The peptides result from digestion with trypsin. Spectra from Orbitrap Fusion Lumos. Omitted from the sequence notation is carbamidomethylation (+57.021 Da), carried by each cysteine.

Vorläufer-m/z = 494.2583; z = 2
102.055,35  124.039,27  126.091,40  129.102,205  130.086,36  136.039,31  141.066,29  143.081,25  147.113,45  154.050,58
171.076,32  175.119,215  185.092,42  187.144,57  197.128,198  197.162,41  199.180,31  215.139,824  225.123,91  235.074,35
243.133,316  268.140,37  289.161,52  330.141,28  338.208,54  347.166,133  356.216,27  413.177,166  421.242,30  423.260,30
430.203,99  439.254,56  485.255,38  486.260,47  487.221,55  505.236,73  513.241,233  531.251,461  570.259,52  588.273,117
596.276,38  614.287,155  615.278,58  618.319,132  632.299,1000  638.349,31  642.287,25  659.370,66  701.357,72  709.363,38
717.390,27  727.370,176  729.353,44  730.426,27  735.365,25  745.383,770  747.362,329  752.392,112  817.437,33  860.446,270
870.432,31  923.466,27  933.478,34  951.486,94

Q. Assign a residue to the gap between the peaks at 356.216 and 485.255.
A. Peak-to-peak difference 129.039; matches glutamate (E), residue mass 129.043.

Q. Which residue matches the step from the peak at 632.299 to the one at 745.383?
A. Gap: 113.084 | Match: leucine or isoleucine (L/I) | Residue mass: 113.084

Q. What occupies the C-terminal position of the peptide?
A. Arginine, symbol R.

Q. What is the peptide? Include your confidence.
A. ELLEQEAR [85%]

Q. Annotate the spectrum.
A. 102.06 is a1 | 175.12 is y1 | 215.14 is a2 | 225.12 is b2-18 | 243.13 is b2 | 338.21 is b3-18 | 356.22 is b3 | 485.26 is b4 | 614.29 is y5-18 | 615.28 is y5-17 | 632.30 is y5 | 727.37 is y6-18 | 745.38 is y6

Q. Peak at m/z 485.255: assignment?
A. Ion b4 is the peak at m/z 485.255: the first 4 residues (ELLE), charge 1+.

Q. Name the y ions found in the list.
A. y1, y5 and y6.

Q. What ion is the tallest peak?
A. It is y5 at m/z 632.299: the last 5 residues (EQEAR), charge 1+.

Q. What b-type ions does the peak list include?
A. b2, b3 and b4.